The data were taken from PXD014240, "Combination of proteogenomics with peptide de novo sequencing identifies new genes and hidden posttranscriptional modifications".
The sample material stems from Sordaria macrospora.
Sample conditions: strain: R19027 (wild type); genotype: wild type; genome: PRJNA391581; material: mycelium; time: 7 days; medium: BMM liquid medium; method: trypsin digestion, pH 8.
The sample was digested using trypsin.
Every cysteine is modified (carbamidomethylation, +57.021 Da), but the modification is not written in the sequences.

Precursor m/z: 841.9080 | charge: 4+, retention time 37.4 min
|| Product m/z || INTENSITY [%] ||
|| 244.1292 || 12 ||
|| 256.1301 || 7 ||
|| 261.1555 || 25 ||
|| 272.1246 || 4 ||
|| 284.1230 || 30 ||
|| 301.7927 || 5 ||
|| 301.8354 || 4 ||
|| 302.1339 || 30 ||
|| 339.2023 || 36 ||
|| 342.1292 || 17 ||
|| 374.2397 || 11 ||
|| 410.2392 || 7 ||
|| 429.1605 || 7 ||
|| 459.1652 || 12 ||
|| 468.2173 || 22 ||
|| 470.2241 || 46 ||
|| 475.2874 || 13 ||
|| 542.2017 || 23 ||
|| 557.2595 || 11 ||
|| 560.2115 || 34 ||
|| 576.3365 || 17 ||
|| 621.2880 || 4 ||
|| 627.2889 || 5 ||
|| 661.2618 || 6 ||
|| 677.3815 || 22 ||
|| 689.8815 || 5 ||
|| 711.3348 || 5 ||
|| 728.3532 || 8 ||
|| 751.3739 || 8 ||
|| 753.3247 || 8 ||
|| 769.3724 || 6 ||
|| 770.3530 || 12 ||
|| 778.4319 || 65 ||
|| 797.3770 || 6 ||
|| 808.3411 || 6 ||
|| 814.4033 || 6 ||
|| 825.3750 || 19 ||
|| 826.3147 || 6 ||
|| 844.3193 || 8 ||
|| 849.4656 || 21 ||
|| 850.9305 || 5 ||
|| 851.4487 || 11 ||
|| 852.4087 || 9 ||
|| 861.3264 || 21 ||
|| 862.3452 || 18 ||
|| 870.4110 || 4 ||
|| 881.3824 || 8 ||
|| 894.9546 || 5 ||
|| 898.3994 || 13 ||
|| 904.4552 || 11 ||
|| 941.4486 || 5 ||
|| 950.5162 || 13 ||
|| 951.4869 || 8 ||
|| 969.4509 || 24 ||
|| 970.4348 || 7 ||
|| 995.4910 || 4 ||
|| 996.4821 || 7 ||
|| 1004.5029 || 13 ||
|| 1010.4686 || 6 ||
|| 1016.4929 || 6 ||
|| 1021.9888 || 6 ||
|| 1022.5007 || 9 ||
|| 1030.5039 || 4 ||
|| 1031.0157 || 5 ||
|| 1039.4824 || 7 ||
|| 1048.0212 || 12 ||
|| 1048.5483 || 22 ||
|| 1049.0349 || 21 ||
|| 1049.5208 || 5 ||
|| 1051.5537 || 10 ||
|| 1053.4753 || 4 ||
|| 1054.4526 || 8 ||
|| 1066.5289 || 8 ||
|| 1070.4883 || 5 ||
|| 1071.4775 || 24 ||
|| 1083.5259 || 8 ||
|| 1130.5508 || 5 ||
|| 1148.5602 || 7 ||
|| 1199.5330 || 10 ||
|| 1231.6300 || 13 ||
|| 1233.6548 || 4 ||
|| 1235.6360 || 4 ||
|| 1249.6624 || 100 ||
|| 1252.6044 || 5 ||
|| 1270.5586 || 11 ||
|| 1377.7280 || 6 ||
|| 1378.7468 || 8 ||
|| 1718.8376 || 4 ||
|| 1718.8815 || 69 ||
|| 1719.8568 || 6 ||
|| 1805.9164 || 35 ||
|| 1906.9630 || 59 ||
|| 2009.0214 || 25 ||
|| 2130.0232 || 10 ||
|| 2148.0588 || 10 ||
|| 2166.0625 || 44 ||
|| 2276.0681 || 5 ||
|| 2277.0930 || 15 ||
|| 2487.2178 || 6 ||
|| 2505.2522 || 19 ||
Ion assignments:
ion	m/z
y2-NH3	244.1292
y2	261.1555
b3-H2O	284.1230
b3	302.1339
int(PLQ)	339.2023
int(PED)	342.1292
y3	374.2397
int(PLQA)	410.2392
int(SPED)	429.1605
int(PSCN)	459.1652
int(PEDK)	470.2241
y4	475.2874
int(PSCNT)	560.2115
y5	576.3365
y6	677.3815
y7	778.4319
b8-NH3	844.3193
y8	849.4656
y16-H2O++	850.9305
b8	861.3264
y17-NH3++	894.9546
y9	950.5162
y19-H2O++	995.4910
y19++	1004.5029
y20++	1048.0212
y10	1051.5537
b10-H2O	1053.4753
b10-NH3	1054.4526
b10	1071.4775
y21++	1083.5259
b11	1199.5330
y12	1249.6624
b12	1270.5586
y16	1718.8815
y17	1805.9164
y18	1906.9630
y21-H2O	2148.0588
y21	2166.0625
y22-NH3	2277.0930
y24-NH3	2487.2178
Shortlist:
#1 EATPSCNTPLQASTTSPEDKPTTTATTTTLNK (secure, 99%)
Modified residues: only the fixed ones
Molecular formula: C138H230N38O57S
Calculated monoisotopic mass: 3363.5988 Da
Intensity explained: 63%
Cleavages seen: 19 of 31
Protein's organism: Sordaria macrospora
Order not fixed by the main ion series: E1-T3, P4-T8, P9-L10, P17-K20, P21-T22, N31-K32